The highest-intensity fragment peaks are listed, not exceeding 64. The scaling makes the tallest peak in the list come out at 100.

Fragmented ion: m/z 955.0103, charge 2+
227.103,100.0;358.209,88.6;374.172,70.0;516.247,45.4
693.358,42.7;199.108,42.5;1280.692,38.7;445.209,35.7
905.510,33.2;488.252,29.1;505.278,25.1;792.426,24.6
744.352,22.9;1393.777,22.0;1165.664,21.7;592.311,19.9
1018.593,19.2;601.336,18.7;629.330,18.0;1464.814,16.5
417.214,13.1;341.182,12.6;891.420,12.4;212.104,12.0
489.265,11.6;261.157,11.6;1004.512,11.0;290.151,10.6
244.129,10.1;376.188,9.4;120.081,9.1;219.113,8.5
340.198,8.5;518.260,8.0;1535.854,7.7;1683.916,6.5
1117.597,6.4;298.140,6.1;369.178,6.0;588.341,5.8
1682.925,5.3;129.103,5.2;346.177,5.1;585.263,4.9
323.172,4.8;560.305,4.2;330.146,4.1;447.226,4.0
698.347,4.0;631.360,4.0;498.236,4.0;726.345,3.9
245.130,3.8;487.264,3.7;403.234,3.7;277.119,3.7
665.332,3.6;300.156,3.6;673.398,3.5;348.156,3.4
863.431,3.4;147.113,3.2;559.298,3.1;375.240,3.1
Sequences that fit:
  PEFAALDFILVTSFPNK [99%]
Elemental formula: C92H137N19O25
Calculated monoisotopic mass: 1908.0033 Da
Mass error: +1.4 ppm
Intensity explained: 93%
Bond coverage: 15 of 16
From protein: UBX domain-containing protein 2B (UBXN2B, Q14CS0)
Protein positions: 291-307
Taxon: Homo sapiens
Precursor neutral mass: 1908.006 Da
Fragment ions:
- 227.103: b2
- 358.209: y3
- 374.172: b3
- 516.247: b5
- 693.358: y6
- 199.108: a2
- 1280.692: y11
- 445.209: b4
- 905.510: y8
- 488.252: y4-17
- 505.278: y4
- 792.426: y7
- 744.352: b7
- 1393.777: y12
- 1165.664: y10
- 592.311: y5
- 1018.593: y9
- 601.336: a6
- 629.330: b6
- 1464.814: y13
- 417.214: a4
- 341.182: y3-17
- 891.420: b8
- 212.104: int PN
- 261.157: y2
- 1004.512: b9
- 290.151: int FAA
- 244.129: y2-17
- 376.188: int LDF
- 120.081: imm. F
- 219.113: int FA
- 340.198: y3-18
- 1535.854: y14
- 1683.916: y15+i
- 1117.597: b10
- 1682.925: y15
- 129.103: y1-18
- 346.177: a3
- 330.146: int EFA-18
- 447.226: int ALDF
- 498.236: b5-18
- 726.345: b7-18
- 245.130: int FP
- 487.264: y4-18
- 403.234: int FAAL
- 277.119: int EF
- 300.156: int ALD
- 348.156: int EFA
- 863.431: a8
- 147.113: y1

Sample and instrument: Species of origin: Homo sapiens. The digesting enzyme was trypsin. The fragmentation method was HCD.